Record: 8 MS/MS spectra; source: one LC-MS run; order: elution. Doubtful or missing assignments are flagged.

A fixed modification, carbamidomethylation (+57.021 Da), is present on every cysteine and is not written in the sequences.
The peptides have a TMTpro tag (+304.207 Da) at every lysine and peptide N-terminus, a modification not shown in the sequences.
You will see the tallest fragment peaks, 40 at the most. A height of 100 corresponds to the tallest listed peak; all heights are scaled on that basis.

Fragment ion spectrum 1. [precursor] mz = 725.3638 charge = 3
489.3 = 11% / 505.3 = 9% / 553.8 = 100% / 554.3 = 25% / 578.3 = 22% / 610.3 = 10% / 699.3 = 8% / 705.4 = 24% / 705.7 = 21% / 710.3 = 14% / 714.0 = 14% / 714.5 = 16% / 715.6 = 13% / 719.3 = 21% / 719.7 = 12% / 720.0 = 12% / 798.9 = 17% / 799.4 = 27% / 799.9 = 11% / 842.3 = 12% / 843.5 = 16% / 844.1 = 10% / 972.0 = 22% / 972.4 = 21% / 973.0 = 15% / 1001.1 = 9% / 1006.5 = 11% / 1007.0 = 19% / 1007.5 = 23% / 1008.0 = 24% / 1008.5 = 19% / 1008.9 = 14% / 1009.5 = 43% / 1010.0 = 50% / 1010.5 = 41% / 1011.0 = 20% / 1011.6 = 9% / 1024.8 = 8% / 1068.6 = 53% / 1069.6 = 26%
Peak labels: 489.3 [y4]; 842.3 [y7 +SHE]; 1068.6 [y9 +LL]; 798.9 [y13++]; 578.3 [b3 +SAD]; 553.8 [b7++]; 610.3 [b8++ +L]; 710.3 [b10++ +LS]; 843.5 [b12++ +HE]; 972.0 [b14++ +QE]; 719.7 [p-H2O+++]; 1069.6 [y9 isotope]
Match: SADREQDLLSHEQEGR (probable)
Error: +0.5 ppm
Share of listed intensity explained: 37%
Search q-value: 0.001

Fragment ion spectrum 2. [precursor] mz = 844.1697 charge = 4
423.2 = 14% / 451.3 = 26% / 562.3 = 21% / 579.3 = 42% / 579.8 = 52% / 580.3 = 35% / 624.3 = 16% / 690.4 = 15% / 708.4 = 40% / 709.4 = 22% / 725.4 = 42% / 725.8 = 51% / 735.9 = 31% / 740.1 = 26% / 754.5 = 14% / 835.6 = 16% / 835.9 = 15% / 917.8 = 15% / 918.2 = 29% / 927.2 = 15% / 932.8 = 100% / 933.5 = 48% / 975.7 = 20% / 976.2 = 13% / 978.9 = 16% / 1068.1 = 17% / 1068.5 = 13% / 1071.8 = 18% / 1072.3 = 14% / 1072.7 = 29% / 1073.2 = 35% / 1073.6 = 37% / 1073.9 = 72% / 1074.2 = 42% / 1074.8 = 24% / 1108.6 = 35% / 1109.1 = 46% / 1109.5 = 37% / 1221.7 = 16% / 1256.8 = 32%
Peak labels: 451.3 [y1 +K]; 579.3 [y2 +Q]; 708.4 [y3 +E]; 423.2 [y4++ +H]; 725.8 [y16+++]; 754.5 [y17+++ +S]; 1108.6 [b18++]; 1221.7 [b20++ +LL]; 562.3 [y2-NH3]; 690.4 [y3-H2O]; 835.6 [b14-H2O++]; 932.8 [b23+++ or y5]; 709.4 [y3 isotope]
Match: HGENANGESGQSTNREQDLLSHEQK (probable)
Error: -1.3 ppm
Share of listed intensity explained: 34%
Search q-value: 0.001

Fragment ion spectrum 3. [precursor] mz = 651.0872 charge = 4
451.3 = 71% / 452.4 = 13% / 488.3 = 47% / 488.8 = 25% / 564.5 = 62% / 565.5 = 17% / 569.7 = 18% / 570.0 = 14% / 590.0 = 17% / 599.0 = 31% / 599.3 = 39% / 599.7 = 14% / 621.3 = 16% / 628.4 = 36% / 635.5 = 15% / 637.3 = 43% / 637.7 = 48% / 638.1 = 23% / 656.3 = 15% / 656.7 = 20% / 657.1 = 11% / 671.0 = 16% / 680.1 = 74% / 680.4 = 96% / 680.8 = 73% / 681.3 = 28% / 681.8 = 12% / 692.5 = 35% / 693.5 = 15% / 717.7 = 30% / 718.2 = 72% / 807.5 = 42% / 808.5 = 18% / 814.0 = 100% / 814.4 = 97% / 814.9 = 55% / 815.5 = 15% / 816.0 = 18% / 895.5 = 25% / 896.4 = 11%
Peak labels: 451.3 [y1 +K]; 564.5 [y2 +L]; 635.5 [y3 +A]; 692.5 [y4 +G]; 807.5 [y5 +D]; 621.3 [y9++]; 895.5 [b5]; 814.0 [b11++]; 599.3 [b13+++ +PA]; 637.7 [b14+++ +D]; 452.4 [y1 isotope]; 565.5 [y2 isotope]; 693.5 [y4 isotope]; 808.5 [y5 isotope]; 896.4 [b5 isotope]
Match: TECAEPPRDEHPADGALK (probable)
Error: +1.8 ppm
Share of listed intensity explained: 37%
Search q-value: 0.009

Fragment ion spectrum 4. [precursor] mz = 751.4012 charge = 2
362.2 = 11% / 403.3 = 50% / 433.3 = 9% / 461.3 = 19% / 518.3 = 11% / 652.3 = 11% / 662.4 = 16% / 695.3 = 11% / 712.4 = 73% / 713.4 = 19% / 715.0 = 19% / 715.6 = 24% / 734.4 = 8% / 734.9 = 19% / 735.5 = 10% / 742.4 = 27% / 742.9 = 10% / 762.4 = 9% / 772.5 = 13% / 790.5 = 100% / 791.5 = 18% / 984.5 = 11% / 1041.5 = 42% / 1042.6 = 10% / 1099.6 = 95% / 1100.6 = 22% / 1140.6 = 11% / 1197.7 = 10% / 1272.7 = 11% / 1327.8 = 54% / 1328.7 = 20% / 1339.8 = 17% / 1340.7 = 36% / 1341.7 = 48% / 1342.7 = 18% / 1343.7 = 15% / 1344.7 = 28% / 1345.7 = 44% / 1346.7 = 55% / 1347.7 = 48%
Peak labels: 403.3 [y3 +IDR]; 712.4 [y6 +PPD]; 984.5 [y9 +GSQ]; 1041.5 [y10 +G]; 1140.6 [y11 +V]; 362.2 [b1 +G]; 461.3 [b2 +V]; 662.4 [b5 +GGS]; 790.5 [b6 +Q]; 1099.6 [b9 +PPD]; 1327.8 [b11 +ID]; 695.3 [y6-NH3]; 772.5 [b6-H2O]; 433.3 [a2]; 518.3 [y4 or b3]; 742.4 [p-H2O++]; 713.4 [y6 isotope]; 791.5 [b6 isotope]; 1042.6 [y10 isotope]; 1100.6 [b9 isotope]; 1328.7 [b11 isotope]
Match: GVGGSQPPDIDR (secure)
Error: +1.4 ppm
Share of listed intensity explained: 59%
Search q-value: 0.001
Protein's organism: Macaca mulatta

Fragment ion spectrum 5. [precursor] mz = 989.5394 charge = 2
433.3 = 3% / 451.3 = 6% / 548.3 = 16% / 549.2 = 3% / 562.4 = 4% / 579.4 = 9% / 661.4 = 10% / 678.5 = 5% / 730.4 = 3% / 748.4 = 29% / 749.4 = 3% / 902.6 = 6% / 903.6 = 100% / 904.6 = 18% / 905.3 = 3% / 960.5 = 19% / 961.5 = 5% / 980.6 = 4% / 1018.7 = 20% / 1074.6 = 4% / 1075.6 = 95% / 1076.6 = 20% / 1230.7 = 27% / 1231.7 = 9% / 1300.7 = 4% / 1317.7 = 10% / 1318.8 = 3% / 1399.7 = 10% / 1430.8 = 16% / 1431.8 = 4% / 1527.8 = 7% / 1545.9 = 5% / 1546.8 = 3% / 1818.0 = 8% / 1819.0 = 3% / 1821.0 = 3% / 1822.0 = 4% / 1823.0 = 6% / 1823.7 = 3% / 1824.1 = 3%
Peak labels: 451.3 [y1 +K]; 579.4 [y2 +Q]; 678.5 [y3 +V]; 903.6 [y5 +PQ]; 1018.7 [y6 +D]; 1230.7 [y8 +PD]; 1317.7 [y9 +S]; 1430.8 [y10 +L]; 1545.9 [y11 +D]; 548.3 [b2 +QD]; 661.4 [b3 +L]; 748.4 [b4 +S]; 960.5 [b6 +PD]; 1075.6 [b7 +D]; 1399.7 [b10 +PQV]; 1527.8 [b11 +Q]; 562.4 [y2-NH3]; 730.4 [b4-H2O]; 980.6 [p-H2O++]; 549.2 [b2 isotope]; 749.4 [b4 isotope]; 904.6 [y5 isotope]; 961.5 [b6 isotope]; 1076.6 [b7 isotope]; 1231.7 [y8 isotope]; 1318.8 [y9 isotope]; 1431.8 [y10 isotope]; 1546.8 [y11 isotope]
Match: QDLSPDDPQVQK (secure)
Error: -1.1 ppm
Share of listed intensity explained: 90%
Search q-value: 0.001

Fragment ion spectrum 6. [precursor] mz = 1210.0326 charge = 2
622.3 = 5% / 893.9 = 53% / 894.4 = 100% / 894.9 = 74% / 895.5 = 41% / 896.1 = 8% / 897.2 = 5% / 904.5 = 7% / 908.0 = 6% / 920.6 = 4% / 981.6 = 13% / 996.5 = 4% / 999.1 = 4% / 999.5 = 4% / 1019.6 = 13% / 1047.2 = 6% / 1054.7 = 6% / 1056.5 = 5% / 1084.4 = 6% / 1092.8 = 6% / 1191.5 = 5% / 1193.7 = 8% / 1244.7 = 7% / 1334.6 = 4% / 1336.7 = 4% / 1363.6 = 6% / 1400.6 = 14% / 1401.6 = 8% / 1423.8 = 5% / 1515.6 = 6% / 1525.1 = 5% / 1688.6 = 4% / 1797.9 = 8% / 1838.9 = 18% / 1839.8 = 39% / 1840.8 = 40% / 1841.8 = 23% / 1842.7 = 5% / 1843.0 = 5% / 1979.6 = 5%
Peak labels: 622.3 [y5]; 1244.7 [y10]; 1400.6 [y12 +GV]; 1515.6 [y13 +D]; 904.5 [b6]; 1019.6 [b7 +D]; 1797.9 [b14]; 1401.6 [y12 isotope]
Match: APVCGDDGVTYENDCVMGR (uncertain)

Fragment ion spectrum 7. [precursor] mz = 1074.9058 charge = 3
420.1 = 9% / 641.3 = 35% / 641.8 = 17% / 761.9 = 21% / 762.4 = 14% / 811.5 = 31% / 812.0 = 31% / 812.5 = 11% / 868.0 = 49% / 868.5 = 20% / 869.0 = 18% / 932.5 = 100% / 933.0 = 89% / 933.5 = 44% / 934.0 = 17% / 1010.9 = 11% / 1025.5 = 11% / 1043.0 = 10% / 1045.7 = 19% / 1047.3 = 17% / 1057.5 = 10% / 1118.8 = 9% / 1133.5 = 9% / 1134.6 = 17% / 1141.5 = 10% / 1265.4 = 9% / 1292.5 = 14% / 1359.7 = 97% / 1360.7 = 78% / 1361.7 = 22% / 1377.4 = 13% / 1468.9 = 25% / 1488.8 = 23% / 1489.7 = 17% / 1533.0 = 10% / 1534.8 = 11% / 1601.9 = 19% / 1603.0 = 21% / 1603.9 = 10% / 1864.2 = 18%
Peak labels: 1133.5 [y9]; 1359.7 [y11 +PE]; 1488.8 [y12 +E]; 1601.9 [y13 +L]; 420.1 [b1 +D]; 641.3 [b6++]; 761.9 [b8++ +LQ]; 811.5 [b9++ +V]; 868.0 [b10++ +L]; 1864.2 [b11 +E]; 932.5 [b11++]; 1045.7 [b13++ +PE]; 1360.7 [y11 isotope]; 1489.7 [y12 isotope]; 1603.0 [y13 isotope]
Match: DEKNADLQVLEPEPELVYEDLR (probable)
Error: +0.1 ppm
Share of listed intensity explained: 54%
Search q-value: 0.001
Protein's organism: Macaca mulatta

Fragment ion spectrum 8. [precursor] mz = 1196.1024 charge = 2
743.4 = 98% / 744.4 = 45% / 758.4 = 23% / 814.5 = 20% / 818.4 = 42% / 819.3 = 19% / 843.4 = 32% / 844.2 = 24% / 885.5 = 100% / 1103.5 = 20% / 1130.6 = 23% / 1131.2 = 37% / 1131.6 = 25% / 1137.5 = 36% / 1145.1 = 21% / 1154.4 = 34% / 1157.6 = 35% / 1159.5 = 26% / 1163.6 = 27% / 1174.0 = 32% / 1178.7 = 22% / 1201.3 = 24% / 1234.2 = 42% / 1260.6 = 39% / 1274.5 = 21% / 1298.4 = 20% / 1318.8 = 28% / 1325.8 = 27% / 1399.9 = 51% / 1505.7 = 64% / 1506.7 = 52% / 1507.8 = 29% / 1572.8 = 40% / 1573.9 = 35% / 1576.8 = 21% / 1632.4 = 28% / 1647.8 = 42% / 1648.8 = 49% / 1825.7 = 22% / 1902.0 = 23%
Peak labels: 743.4 [y7]; 814.5 [y8 +A]; 885.5 [y9 +A]; 1131.6 [y11 +MD]; 1260.6 [y12 +E]; 1572.8 [y15 +VNV]; 818.4 [b6]; 1130.6 [b9 +VNV]; 1505.7 [b12 +EMD]; 1576.8 [b13 +A]; 1647.8 [b14 +A]; 744.4 [y7 isotope]; 819.3 [b6 isotope]; 1506.7 [b12 isotope]; 1573.9 [y15 isotope]; 1648.8 [b14 isotope]
Match: GQVGGDVNVEMDAAPGVDLSR via the M+1 peak (probable)
Share of listed intensity explained: 51%

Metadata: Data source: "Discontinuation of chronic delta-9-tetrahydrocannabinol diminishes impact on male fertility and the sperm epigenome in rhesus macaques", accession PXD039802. The sample analysed here came from Macaca mulatta. Sample conditions: run type: fraction series; material: seminal fluid; mixed conditions: pre-THC, moderate THC, heavy THC and post-discontinuation samples plus pooled reference. Proteins were proteolysed with trypsin. Spectrometer: Orbitrap Fusion. Low-resolution MS/MS; allow 0.5 m/z on fragment masses.